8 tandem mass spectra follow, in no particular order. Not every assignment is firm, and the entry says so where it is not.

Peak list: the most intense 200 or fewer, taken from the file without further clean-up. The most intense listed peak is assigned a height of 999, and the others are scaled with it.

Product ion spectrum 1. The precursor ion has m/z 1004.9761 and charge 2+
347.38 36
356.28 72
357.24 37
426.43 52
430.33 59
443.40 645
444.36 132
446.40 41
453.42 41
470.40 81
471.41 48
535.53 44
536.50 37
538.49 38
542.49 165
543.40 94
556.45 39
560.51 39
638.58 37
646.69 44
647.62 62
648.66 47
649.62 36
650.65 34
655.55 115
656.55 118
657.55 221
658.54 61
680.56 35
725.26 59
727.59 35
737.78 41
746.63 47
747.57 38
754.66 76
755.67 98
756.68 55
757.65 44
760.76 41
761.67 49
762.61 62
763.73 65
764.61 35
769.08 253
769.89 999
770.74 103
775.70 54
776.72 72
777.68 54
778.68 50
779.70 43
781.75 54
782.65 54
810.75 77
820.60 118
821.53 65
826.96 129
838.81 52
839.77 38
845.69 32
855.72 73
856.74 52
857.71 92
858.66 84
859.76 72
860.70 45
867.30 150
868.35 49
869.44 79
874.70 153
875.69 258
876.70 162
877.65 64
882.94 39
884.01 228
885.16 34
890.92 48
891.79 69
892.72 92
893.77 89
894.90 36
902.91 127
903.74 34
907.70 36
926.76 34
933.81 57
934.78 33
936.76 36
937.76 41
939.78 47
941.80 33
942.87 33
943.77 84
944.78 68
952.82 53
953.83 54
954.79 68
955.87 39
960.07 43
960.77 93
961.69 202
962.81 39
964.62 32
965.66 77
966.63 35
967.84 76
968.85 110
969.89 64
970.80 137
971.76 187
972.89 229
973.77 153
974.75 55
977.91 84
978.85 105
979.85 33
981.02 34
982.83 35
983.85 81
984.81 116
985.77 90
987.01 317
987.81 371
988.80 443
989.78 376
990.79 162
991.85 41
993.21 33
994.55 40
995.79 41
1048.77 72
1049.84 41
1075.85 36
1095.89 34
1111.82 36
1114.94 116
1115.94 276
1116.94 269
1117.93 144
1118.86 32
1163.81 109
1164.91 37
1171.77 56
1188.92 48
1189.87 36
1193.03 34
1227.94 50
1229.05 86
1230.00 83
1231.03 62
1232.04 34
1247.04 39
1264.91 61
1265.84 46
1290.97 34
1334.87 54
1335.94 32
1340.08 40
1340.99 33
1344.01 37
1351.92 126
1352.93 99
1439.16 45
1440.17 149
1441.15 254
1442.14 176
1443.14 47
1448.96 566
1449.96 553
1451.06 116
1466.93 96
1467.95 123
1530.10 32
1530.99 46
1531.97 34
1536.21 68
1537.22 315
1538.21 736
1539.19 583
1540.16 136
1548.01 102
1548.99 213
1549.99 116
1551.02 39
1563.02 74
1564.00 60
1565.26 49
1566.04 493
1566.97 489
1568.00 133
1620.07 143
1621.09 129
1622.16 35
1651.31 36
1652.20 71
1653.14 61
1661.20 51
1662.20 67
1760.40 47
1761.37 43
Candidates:
1. GFAIGNPSTDDLYDVPGNR at M+1 [possible]
2. GFAIGN[+0.9840]PSTDDLYDVPGNR [possible]
Either deamidation, or the instrument picked a heavier isotope.
Peaks accounted for, assuming the first: 443.40 (y4), 820.60 (y7), 1048.77 (y9), 1163.81 (y10), 1448.96 (y13), 867.30 (y16^2), 446.40 (b5), 560.51 (b6), 845.69 (b9), 960.77 (b10), 1466.93 (b14), 1566.04 (b15), 426.43 (y4-17), 727.59 (b8-17), 1171.77 (b12-17), 542.49 (y5 or b6-18), 657.55 (y6 or b7), 1351.92 (y12 or b13), 444.36 (y4 isotope), 821.53 (y7 isotope), 1049.84 (y9 isotope), 1164.91 (y10 isotope), 1449.96 (y13 isotope), 1566.97 (b15 isotope)

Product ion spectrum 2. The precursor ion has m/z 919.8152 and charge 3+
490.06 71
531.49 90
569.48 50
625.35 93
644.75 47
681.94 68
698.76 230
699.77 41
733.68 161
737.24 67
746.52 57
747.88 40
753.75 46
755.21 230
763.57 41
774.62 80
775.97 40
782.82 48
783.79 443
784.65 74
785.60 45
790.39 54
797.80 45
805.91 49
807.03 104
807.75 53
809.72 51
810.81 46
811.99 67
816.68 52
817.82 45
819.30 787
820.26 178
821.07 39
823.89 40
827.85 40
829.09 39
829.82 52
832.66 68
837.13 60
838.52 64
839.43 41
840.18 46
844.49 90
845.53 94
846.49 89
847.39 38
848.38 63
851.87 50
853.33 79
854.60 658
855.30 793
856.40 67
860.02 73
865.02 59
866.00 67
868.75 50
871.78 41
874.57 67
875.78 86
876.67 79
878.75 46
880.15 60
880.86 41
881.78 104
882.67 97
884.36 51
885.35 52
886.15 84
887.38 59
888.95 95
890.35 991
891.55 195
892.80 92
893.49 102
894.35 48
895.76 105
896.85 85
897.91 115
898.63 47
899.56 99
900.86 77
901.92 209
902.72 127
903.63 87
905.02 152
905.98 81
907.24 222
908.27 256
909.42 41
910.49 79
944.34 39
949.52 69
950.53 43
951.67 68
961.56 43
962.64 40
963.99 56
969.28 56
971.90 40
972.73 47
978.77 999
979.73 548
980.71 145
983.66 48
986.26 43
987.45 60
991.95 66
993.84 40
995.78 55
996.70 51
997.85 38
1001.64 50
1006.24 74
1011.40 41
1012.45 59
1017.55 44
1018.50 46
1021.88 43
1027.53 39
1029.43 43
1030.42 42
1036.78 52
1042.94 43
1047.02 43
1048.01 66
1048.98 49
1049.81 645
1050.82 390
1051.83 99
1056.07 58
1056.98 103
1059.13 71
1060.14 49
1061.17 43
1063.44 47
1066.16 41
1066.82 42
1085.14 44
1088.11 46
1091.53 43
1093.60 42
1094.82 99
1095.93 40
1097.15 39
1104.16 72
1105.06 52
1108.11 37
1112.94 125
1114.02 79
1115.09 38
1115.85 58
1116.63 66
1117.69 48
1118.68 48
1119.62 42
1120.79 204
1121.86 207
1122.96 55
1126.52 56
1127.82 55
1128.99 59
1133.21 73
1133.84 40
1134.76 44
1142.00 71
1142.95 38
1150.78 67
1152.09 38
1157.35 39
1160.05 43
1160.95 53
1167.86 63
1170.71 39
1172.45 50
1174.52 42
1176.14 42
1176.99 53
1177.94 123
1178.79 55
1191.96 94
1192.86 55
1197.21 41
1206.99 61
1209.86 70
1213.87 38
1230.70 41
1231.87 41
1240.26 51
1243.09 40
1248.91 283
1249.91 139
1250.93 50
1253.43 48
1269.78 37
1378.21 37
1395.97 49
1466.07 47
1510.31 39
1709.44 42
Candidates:
1. SGGGSVINTASFVAFLGAAAPQIAYTASK at M+1 [possible]
2. SGGGSVIN[+0.9840]TASFVAFLGAAAPQIAYTASK [unlikely]
Either deamidation, or the instrument picked a heavier isotope.
Peaks accounted for, assuming the first: 569.48 (y5), 978.77 (y9), 1049.81 (y10), 1120.79 (y11), 1191.96 (y12), 844.49 (b10), 1395.97 (b15), 698.76 (b15^2), 783.79 (b17^2), 819.30 (b18^2), 854.60 (b19^2), 890.35 (b20^2), 1094.82 (b24^2), 774.62 (b17-18^2), 755.21 (b16^2 or y15^2), 1248.91 (y13 or b14), 979.73 (y9 isotope), 1050.82 (y10 isotope), 1192.86 (y12 isotope)

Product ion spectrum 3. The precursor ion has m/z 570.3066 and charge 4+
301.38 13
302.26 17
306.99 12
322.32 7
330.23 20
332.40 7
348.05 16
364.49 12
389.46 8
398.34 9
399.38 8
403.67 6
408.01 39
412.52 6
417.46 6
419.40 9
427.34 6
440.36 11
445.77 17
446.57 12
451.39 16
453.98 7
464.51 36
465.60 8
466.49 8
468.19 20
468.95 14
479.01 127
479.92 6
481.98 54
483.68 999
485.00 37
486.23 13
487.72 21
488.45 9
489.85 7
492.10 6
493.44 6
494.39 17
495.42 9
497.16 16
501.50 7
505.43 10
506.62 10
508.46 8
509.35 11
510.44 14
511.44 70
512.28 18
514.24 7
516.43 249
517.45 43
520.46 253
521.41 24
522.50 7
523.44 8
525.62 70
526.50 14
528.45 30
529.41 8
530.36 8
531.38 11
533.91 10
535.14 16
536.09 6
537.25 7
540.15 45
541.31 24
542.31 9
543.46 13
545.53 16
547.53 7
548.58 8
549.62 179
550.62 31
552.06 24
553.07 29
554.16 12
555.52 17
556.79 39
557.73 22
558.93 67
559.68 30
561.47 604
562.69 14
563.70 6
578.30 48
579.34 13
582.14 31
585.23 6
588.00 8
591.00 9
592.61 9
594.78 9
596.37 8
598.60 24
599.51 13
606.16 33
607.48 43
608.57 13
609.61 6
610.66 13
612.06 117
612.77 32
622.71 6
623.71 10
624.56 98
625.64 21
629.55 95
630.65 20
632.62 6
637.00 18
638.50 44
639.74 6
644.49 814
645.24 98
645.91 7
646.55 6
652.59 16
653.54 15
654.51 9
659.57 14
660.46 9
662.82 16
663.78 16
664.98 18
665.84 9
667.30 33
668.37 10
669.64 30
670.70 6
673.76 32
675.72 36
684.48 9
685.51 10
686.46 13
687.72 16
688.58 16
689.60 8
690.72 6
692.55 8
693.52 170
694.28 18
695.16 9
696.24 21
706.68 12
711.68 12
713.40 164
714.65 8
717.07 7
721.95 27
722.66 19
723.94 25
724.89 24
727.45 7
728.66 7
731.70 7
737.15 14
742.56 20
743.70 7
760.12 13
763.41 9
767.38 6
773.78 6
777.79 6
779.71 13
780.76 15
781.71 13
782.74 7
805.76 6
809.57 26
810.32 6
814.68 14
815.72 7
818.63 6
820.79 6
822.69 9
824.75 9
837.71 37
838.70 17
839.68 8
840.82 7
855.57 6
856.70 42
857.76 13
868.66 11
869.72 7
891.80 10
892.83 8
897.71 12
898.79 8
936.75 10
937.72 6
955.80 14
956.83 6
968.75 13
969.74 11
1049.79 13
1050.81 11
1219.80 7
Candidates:
1. EAFPTGTLHLIGLLSDGGVHSR at M+1 [confident]
Peaks accounted for: 549.62 (y11^2), 644.49 (y19^3), 693.52 (y20^3), 612.06 (y18^3 or y6)

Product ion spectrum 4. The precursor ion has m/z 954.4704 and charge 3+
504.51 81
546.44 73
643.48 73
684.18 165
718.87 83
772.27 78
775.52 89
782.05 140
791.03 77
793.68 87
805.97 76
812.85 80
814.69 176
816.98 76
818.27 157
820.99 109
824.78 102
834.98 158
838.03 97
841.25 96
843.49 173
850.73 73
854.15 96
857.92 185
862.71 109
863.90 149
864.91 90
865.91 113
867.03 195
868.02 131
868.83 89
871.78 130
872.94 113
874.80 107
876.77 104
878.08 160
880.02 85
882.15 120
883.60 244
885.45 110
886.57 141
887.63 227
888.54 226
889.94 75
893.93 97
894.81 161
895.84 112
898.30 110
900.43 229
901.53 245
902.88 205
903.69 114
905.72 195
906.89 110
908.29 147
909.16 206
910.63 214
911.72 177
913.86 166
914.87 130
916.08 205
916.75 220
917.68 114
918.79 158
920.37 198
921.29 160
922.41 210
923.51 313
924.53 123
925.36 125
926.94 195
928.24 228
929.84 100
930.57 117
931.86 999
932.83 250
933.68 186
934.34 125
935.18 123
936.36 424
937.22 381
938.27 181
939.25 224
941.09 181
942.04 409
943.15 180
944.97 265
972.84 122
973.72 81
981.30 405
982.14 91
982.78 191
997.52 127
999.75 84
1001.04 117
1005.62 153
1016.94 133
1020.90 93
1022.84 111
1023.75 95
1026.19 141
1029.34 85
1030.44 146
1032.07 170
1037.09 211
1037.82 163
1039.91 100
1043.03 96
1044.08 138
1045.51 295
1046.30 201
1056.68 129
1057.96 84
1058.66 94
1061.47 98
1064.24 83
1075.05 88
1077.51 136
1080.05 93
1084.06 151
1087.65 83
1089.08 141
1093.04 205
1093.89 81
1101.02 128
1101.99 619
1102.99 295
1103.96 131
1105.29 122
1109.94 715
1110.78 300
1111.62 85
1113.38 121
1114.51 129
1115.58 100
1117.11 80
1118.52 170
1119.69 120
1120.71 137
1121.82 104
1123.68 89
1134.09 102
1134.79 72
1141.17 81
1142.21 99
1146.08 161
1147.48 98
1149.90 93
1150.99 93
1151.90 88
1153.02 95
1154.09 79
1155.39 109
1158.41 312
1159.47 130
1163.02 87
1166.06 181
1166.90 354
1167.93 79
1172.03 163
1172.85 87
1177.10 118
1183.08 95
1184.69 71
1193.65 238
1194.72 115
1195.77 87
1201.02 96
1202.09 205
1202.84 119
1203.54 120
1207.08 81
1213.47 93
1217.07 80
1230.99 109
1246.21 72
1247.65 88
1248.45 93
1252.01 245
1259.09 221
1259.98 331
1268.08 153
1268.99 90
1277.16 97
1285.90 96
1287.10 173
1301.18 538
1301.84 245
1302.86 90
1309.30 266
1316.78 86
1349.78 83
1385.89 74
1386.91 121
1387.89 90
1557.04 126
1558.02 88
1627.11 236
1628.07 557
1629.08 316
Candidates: unidentified

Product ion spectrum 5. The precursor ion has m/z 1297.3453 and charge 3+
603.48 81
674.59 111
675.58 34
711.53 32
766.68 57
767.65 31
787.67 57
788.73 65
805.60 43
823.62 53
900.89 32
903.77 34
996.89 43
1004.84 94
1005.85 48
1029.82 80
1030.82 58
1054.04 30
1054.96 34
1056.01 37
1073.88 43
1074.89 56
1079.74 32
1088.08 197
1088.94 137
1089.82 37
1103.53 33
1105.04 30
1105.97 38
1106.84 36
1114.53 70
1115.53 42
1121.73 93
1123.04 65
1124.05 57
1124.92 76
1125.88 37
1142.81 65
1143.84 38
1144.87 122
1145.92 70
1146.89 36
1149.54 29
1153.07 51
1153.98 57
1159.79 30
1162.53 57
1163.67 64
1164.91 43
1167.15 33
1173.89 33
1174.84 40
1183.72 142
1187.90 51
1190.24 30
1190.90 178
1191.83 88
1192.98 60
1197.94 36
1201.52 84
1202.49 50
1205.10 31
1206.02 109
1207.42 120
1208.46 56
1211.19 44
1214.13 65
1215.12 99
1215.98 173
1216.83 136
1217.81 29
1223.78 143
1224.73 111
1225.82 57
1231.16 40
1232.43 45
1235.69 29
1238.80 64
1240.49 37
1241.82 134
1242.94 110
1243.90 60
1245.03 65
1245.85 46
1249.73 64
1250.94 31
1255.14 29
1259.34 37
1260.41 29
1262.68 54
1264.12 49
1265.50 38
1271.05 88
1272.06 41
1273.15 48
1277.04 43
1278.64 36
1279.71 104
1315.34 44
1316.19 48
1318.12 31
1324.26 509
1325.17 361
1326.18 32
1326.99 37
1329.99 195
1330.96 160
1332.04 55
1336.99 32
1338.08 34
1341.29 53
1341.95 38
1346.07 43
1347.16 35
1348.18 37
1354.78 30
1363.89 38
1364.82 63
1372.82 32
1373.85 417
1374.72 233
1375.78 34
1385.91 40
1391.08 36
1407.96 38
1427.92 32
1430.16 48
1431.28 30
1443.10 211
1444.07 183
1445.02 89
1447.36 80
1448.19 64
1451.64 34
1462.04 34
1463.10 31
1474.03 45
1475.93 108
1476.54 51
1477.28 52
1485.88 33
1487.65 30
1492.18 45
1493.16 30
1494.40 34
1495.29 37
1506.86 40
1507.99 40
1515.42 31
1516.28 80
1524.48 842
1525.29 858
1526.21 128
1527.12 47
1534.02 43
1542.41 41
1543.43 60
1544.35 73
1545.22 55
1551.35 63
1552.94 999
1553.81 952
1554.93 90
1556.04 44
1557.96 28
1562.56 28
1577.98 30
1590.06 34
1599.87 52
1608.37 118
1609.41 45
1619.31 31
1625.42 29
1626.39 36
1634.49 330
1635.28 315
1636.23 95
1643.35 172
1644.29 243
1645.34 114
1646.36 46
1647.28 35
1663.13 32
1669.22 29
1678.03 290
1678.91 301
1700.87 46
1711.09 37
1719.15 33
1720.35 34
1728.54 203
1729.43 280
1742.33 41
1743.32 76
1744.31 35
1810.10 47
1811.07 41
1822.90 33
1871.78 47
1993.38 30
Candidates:
1. GVLYTSYGPGFVPEDTIVHIVSILN[+0.9840]ADELIAGGGGEVK at M+2 [probable]
Peaks accounted for: 603.48 (y7), 674.59 (y8), 787.67 (y9), 900.89 (y10), 1029.82 (y11), 1144.87 (y12), 1215.98 (y13), 1993.38 (y20), 1324.26 (y26^2), 1373.85 (y27^2), 1447.36 (y28^2), 1475.93 (y29^2), 1524.48 (y30^2), 1552.94 (y31^2), 1634.49 (y32^2), 1678.03 (y33^2), 1728.54 (y34^2), 1207.42 (y35^3), 1142.81 (b11), 1241.82 (b12), 1271.05 (b24-18^2), 675.58 (y8 isotope), 1030.82 (y11 isotope), 1143.84 (b11 isotope), 1145.92 (y12 isotope), 1216.83 (y13 isotope), 1242.94 (b12 isotope)

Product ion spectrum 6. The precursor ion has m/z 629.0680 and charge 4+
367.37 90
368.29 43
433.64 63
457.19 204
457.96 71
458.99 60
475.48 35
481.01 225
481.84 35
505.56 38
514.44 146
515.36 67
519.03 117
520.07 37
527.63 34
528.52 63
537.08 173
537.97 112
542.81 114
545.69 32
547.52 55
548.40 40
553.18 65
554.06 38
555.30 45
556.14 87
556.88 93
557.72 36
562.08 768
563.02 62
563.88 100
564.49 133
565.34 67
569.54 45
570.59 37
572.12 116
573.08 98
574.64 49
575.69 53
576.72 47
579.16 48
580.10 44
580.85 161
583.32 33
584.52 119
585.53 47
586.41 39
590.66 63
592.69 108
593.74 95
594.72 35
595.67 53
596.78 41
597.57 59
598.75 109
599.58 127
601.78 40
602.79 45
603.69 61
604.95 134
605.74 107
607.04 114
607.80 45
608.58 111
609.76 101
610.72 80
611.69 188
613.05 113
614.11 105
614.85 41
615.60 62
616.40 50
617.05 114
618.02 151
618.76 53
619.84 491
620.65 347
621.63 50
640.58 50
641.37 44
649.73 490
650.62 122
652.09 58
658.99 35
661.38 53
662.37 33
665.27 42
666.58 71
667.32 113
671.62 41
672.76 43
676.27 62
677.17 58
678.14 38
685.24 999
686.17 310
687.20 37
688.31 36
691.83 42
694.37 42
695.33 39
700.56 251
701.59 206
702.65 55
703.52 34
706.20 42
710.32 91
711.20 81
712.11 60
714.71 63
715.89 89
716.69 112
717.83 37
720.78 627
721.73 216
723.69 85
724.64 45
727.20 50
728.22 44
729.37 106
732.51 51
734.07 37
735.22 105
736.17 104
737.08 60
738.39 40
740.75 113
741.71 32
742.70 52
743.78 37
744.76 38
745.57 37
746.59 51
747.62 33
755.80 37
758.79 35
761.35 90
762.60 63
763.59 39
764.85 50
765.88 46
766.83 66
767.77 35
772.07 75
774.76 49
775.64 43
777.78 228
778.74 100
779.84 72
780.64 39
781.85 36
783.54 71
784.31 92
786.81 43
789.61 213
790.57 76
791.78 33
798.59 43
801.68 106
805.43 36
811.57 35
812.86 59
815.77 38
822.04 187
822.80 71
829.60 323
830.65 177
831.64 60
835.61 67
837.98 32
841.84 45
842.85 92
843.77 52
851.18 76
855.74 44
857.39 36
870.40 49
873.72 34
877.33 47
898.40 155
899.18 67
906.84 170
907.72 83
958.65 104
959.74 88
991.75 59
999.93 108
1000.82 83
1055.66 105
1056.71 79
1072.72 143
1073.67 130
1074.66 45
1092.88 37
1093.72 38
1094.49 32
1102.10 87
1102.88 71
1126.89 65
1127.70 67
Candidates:
1. HGIVVTAHTPLGGGAANEEWFGYK at M+2 [likely]
2. HGIVVTAHTPLGGGAAN[+0.9840]EEWFGYK at M+1 [unlikely]
Either deamidation, or the instrument picked a heavier isotope.
Peaks accounted for, assuming the first: 367.37 (y3), 514.44 (y4), 700.56 (y5), 829.60 (y6), 958.65 (y7), 1072.72 (y8), 592.69 (b12^2), 649.73 (b14^2), 685.24 (b15^2), 720.78 (b16^2), 777.78 (b17^2), 562.08 (b18^3), 906.84 (b19^2), 999.93 (b20^2), 515.36 (y4 isotope), 830.65 (y6 isotope)

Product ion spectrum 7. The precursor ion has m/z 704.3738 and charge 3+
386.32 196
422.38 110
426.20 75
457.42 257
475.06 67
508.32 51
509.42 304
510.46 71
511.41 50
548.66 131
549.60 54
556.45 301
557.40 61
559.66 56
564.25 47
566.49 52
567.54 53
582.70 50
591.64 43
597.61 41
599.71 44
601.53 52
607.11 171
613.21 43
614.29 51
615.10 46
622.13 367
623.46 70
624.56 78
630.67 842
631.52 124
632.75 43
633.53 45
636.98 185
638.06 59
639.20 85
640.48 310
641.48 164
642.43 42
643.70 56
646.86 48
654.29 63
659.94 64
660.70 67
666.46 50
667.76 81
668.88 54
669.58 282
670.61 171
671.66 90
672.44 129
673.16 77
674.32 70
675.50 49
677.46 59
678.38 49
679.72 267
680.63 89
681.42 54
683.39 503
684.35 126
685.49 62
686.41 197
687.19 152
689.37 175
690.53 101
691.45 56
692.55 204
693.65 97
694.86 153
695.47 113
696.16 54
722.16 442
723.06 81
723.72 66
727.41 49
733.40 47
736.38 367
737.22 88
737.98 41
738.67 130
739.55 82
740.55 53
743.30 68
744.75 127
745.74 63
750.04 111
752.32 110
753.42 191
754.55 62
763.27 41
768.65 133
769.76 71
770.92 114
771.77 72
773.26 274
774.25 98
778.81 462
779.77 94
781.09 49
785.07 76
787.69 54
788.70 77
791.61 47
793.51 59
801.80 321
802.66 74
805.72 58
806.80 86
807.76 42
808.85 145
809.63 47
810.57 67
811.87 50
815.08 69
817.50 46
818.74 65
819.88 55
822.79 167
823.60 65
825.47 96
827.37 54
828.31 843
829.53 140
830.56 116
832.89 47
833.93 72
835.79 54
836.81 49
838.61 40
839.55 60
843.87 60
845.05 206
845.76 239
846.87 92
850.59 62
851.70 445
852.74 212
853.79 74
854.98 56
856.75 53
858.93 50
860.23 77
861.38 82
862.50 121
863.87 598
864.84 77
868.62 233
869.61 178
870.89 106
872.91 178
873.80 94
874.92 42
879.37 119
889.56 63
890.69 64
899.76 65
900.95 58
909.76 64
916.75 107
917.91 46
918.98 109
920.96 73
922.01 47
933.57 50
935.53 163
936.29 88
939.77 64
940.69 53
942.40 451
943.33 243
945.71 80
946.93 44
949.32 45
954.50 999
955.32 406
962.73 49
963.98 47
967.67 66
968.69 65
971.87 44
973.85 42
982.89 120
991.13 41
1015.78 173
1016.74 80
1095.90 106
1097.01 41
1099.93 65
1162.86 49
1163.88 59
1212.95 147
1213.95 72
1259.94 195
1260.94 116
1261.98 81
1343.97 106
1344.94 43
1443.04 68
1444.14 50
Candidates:
1. KVPAGLGDLPFFDLMSFAGK at M+1 [confident]
Peaks accounted for: 422.38 (y4), 509.42 (y5), 640.48 (y6), 753.42 (y7), 868.62 (y8), 1015.78 (y9), 1259.94 (y11), 630.67 (y11^2), 744.75 (y13^2), 773.26 (y14^2), 942.40 (y18^2), 566.49 (b6), 738.67 (b8), 851.70 (b9), 1095.90 (b11), 548.66 (b11^2), 622.13 (b12^2), 679.72 (b13^2), 736.38 (b14^2), 801.80 (b15^2), 845.05 (b16^2), 982.89 (b19^2 or y19-18^2), 510.46 (y5 isotope), 641.48 (y6 isotope), 754.55 (y7 isotope), 852.74 (b9 isotope), 1016.74 (y9 isotope), 1097.01 (b11 isotope), 1260.94 (y11 isotope)

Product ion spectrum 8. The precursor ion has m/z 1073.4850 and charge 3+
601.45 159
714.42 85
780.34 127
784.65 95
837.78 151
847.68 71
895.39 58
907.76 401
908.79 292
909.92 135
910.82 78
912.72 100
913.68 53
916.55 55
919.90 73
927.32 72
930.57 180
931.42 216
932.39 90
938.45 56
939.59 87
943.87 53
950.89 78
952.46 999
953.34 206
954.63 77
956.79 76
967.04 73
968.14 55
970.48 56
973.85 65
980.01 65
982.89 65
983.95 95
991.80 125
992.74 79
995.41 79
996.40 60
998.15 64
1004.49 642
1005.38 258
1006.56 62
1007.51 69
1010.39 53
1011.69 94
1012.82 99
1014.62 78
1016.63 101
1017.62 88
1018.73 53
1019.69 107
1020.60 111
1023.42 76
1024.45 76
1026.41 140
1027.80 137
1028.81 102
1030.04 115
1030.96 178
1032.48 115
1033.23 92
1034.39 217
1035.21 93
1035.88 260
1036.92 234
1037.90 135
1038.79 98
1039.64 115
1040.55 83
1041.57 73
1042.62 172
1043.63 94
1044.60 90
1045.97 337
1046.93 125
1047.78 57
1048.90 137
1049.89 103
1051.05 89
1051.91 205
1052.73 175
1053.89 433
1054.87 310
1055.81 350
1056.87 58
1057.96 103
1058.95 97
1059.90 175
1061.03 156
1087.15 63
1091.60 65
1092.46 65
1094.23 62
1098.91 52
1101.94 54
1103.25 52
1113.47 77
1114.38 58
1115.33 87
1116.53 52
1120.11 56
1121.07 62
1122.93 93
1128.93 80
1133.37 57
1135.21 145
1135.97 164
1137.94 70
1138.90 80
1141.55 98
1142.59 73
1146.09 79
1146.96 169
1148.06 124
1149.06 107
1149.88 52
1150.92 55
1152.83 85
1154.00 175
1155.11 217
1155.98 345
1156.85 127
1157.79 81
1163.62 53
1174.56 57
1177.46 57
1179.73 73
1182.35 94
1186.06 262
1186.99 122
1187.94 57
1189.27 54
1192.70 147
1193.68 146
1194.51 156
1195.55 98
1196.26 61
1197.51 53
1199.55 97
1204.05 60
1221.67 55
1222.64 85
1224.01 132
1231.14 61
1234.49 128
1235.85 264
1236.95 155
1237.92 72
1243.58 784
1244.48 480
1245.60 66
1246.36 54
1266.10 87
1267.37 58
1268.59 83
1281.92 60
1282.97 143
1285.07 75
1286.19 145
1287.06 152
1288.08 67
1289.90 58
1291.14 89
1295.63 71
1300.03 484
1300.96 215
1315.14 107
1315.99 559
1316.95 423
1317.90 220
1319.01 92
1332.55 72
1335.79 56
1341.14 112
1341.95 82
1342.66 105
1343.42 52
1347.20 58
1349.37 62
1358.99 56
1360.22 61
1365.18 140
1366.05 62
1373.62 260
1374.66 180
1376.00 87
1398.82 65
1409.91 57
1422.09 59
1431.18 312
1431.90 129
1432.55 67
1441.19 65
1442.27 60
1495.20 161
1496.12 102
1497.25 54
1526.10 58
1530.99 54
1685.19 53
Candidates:
1. EGGLDM[+15.9949]IDTYVFWDGHEPSPGIYN[+0.9840]FQGR at M+1 [unlikely]
Peaks accounted for: 780.34 (y14^2), 1004.49 (y17^2), 1053.89 (y18^2), 1186.06 (y20^2), 1243.58 (y21^2), 1300.03 (y22^2), 1373.62 (y23^2), 1431.18 (y24^2)

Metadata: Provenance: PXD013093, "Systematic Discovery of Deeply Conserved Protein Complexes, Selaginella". Source species: Selaginella moellendorffii. Peptides were produced with trypsin as the protease. The data come from Orbitrap Fusion Lumos. Fragment tolerance: 0.5 m/z.